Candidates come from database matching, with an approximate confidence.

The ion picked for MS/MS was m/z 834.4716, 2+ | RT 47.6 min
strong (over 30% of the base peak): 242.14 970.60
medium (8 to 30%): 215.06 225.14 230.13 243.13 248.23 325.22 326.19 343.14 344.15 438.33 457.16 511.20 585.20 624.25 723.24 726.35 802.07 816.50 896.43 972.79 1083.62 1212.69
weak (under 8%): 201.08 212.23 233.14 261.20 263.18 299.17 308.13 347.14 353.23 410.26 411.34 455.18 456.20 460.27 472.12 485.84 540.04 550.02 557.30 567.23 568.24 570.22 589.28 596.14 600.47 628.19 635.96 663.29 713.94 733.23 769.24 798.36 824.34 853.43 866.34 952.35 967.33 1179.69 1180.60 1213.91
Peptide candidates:
1. LQTLEIPFHEIVTK: 99%
PTMs: none
Formula: C78H126N18O22
Monoisotopic mass: 1666.9294 Da
Precursor mass error: -0.5 ppm
Bonds covered: 10 of 13
Species: Homo sapiens
Observed mass: 1666.929 Da
Stretches of unproven order: L1-Q2, P7-F8, T13-K14
What each peak is: b2-NH3 = 225.14 | y2-H2O = 230.13 | b2 = 242.14 | y2 = 248.23 | b3-H2O = 325.22 | b3 = 343.14 | y3 = 347.14 | b4-H2O = 438.33 | y4 = 460.27 | y8 2+ = 485.84 | a5 = 557.30 | b5-H2O = 567.23 | b5 = 585.20 | y5 = 589.28 | y12 2+ = 713.94 | y6 = 726.35 | y8 = 970.60 | y9 = 1083.62 | y10 = 1212.69

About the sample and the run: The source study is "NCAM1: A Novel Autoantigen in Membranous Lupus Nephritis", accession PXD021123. Taxon: Homo sapiens. Digestion enzyme: trypsin. Tandem mass spectra were obtained on Orbitrap Fusion Lumos. Fragments were measured at unit resolution, so match them within 0.5 m/z.